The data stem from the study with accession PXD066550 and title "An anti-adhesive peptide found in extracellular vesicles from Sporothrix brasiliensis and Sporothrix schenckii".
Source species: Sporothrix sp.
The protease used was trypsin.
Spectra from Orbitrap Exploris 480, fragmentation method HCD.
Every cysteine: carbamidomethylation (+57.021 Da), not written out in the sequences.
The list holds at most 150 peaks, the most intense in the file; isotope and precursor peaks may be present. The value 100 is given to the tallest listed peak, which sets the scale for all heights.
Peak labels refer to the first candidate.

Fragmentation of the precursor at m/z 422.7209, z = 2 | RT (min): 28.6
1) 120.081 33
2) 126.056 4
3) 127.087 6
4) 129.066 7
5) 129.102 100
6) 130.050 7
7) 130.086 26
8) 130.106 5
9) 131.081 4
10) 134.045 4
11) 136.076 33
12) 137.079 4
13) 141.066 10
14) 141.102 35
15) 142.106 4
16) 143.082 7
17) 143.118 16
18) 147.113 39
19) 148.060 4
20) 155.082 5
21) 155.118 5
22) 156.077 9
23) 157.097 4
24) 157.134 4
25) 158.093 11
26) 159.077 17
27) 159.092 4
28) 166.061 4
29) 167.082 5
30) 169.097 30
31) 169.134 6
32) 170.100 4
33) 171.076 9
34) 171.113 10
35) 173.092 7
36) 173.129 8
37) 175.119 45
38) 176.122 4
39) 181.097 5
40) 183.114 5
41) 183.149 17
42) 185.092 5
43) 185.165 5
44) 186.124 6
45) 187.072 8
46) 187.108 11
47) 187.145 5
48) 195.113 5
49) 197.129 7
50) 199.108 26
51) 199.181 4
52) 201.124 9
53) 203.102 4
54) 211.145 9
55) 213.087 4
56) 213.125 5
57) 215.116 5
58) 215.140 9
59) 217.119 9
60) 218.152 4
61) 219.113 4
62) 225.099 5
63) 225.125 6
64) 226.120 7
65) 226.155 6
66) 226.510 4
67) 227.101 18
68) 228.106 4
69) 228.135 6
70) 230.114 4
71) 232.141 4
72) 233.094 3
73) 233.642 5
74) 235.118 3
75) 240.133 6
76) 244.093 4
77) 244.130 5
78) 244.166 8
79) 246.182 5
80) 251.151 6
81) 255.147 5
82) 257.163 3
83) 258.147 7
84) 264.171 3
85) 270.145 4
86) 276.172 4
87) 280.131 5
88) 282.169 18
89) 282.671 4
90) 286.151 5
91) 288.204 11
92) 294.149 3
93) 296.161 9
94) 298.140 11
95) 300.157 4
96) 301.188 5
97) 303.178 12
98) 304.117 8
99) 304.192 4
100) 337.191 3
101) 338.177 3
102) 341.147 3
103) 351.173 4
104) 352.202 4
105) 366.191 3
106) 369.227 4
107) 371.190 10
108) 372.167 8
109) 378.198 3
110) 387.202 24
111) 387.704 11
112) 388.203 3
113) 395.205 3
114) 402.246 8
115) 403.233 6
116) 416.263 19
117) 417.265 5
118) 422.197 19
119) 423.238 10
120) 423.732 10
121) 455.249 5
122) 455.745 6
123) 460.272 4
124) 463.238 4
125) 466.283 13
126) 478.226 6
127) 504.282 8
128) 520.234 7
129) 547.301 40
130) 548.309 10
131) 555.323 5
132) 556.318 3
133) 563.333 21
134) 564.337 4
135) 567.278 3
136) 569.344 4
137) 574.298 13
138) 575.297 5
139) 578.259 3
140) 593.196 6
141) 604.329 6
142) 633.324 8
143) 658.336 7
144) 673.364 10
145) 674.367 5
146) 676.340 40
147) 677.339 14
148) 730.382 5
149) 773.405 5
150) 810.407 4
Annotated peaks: 141.102 [a2] | 142.106 [a2 13C] | 158.093 [y1-NH3] | 169.097 [b2] | 170.100 [b2 13C] | 175.119 [y1] | 176.122 [y1 13C] | 215.116 [y2-NH3] | 232.141 [y2] | 270.145 [a3] | 280.131 [b3-H2O] | 286.151 [y3-NH3] | 298.140 [b3] | 303.178 [y3] | 378.198 [y7-H2O²⁺] | 387.202 [y7²⁺] | 387.704 [y7²⁺ 13C] | 388.203 [y7²⁺ 13C2] | 416.263 [y4] | 417.265 [y4 13C] | 547.301 [y5] | 548.309 [y5 13C] | 658.336 [y6-H2O] | 676.340 [y6] | 677.339 [y6 13C] | 773.405 [y7]
Top candidate: APEMLAGR
Assignment confidence: 0.99
Also possible: none
Elemental formula: C35H61N11O11S; Mass error: -0.0 ppm; Intensity explained: 26%; Neutral mass: 843.427 Da